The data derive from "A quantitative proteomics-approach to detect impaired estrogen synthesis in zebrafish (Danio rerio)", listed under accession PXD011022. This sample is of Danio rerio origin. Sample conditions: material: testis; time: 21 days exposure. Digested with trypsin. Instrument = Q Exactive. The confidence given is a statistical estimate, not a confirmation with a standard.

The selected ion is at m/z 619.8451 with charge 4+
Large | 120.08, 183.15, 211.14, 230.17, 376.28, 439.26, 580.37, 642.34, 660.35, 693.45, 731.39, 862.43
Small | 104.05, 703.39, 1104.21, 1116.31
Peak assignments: y1+ 376.28, y3+ 580.37, y4+ 693.45, b6+ 660.35, b7+ 731.39, b8+ 862.43, b6-H2O+ 642.34, a7+ 703.39, int. PL-CO 183.15, int. PL 211.14, int. PLLD 439.26, imm M 104.05, imm F 120.08, whole tag 230.17
ID: [TMT6plex]-AGGSASAMLQPLLDNQIGFK[TMT6plex], fairly high, 90%
Mods: a TMT 6/10/11-plex tag on the N-terminus and a TMT 6/10/11-plex tag on K20
Formula: C104[13C]8H184N26[15N]2O32S
Monoisotopic mass: 2475.3561 Da
Cleavages seen: 6 of 19
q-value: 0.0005
Protein: Proteasome subunit beta type-1 (psmb1, Q6DRF3)
Taxon: Danio rerio